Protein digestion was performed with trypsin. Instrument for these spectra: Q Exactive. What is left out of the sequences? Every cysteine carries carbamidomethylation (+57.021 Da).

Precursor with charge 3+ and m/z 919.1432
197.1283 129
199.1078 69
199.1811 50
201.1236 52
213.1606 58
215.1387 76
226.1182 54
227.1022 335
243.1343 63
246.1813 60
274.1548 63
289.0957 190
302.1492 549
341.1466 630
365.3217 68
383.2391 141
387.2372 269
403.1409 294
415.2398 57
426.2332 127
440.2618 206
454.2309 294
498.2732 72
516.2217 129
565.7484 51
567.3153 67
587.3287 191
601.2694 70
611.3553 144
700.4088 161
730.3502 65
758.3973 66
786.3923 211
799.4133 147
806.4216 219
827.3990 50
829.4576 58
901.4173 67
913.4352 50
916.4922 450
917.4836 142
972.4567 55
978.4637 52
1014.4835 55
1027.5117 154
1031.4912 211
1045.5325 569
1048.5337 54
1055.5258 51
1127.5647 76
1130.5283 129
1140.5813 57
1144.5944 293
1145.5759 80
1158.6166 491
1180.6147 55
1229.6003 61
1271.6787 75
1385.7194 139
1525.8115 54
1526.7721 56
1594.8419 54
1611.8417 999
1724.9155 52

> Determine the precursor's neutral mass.
With 1.00728 as the proton mass, (m/z − 1.00728) × 3 = 2754.408 Da.

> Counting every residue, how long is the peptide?
Number of residues: 25.

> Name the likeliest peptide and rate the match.
GPFITINCGAIPENLLESELFGHVK [0.99]

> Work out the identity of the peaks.
197.1283: int IT-H2O, 199.1078: int PE-CO, 215.1387: int IT, 227.1022: int PE, 243.1343: int LE, 246.1813: y2, 274.1548: a3, 289.0957: int CGA, 302.1492: b3, 341.1466: int PEN, 383.2391: y3, 387.2372: a4, 403.1409: int NCGA, 415.2398: b4, 440.2618: y4, 454.2309: int IPEN, 498.2732: b5-H2O, 567.3153: int PENLL, 587.3287: y5, 611.3553: b6-H2O, 700.4088: y6, 806.4216: y14 2+, 829.4576: y7, 916.4922: y8, 1014.4835: b10-NH3, 1027.5117: y9-H2O, 1031.4912: b10, 1045.5325: y9, 1055.5258: y19-NH3 2+, 1127.5647: b11-NH3, 1144.5944: b11, 1158.6166: y10, 1271.6787: y11, 1385.7194: y12, 1611.8417: y14, 1724.9155: y15

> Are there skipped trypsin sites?
The peptide contains none.